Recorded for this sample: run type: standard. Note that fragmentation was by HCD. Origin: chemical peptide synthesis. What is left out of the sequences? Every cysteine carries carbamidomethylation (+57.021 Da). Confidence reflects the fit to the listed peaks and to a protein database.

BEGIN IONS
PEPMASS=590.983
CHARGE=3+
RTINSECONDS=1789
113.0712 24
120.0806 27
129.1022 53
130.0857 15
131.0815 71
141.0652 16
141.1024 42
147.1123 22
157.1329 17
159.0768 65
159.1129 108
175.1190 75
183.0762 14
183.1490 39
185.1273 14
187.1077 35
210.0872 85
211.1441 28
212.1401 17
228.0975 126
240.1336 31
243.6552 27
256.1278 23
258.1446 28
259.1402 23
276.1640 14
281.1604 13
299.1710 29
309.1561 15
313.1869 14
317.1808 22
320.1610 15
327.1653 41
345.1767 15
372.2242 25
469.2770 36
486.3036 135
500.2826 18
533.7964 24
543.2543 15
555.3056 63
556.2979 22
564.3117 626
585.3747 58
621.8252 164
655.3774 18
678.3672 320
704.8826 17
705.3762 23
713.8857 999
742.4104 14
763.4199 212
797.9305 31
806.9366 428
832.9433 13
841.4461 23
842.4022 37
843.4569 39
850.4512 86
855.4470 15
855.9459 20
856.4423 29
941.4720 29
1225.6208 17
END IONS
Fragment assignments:
y1 +R	175.1190
y2 +T	276.1640
y4 +PL	486.3036
y4++	243.6552
y5 +V	585.3747
y7 +EE	843.4569
y8++ +R	500.2826
y9++ +Q	564.3117
y10++ +D	621.8252
y11++ +L	678.3672
y12++ +A	713.8857
y13++ +V	763.4199
y14++ +S	806.9366
y15++ +S	850.4512
b2 +AS	159.0768
b4 +SV	345.1767
y2-NH3	259.1402
y3-NH3	372.2242
y4-NH3	469.2770
y9-H2O++	555.3056
y10-NH3	1225.6208
y12-H2O++	704.8826
y12-NH3++	705.3762
y14-H2O++	797.9305
y15-H2O++	841.4461
b2-H2O	141.0652
b3-H2O	228.0975
b4-H2O	327.1653
a2	131.0815
a4	317.1808
internal AL-CO	157.1329
internal SV-CO	159.1129
internal PL-CO	183.1490
internal AL	185.1273
internal SV	187.1077
internal PL	211.1441
internal SVA-H2O	240.1336
internal SVA	258.1446
internal QREE	543.2543
Putative peptide: ASSVALDQREEVPLTR (99%)
Molecular formula: C74H127N23O27; Theoretical neutral mass: 1769.9272 Da; Matched intensity: 87%; Backbone bonds with an ion: 13 of 15; Observed mass: 1769.927 Da; Order not shown by the fragments: P13-L14